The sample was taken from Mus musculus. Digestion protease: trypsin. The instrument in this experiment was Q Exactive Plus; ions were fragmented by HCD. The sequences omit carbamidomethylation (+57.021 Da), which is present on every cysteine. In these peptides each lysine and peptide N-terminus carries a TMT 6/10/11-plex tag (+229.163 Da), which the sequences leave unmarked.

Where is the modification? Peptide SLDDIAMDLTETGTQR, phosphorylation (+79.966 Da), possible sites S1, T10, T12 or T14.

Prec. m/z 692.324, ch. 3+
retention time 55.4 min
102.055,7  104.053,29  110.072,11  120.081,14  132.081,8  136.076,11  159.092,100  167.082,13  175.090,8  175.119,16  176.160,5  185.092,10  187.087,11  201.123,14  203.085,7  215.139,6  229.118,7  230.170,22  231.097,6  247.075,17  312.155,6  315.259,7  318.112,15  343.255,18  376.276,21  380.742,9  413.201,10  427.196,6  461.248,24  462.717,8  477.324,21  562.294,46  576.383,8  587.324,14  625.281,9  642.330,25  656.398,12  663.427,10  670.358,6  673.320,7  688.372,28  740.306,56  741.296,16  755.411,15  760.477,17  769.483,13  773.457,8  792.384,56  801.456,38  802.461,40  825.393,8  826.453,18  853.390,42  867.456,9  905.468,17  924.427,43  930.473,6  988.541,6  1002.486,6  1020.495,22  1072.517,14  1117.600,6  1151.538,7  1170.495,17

The modification is located at S1, i.e. S[Phospho]LDDIAMDLTETGTQR. b4 at 740.306, y7 at 792.384 and b6 at 924.427 can be explained by S1 but not by T10. Placement on S1 fits y5 at 562.294, b4 at 740.306 and y7 at 792.384; placement on T12 does not. It is S1, and not T14, that fits y5 at 562.294, b4 at 740.306 and y7 at 792.384.

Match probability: 98%
Assigned peaks:
102.06: immonium E
104.05: immonium M
175.09: int AM-CO
175.12: y1
201.12: int LD-CO
203.09: int AM
215.14: int LT
229.12: int LD
230.17: tag ion
231.10: int TE
247.08: int MD
318.11: int AMD
461.25: y4
562.29: y5
625.28: b3
642.33: b4-H3PO4
673.32: y6-H2O
740.31: b4
755.41: b5-H3PO4
792.38: y7
825.39: a5
826.45: b6-H3PO4
853.39: b5
905.47: y8
924.43: b6
1002.49: y9-H2O
1020.50: y9
1072.52: b8-H3PO4
1151.54: y10
1170.50: b8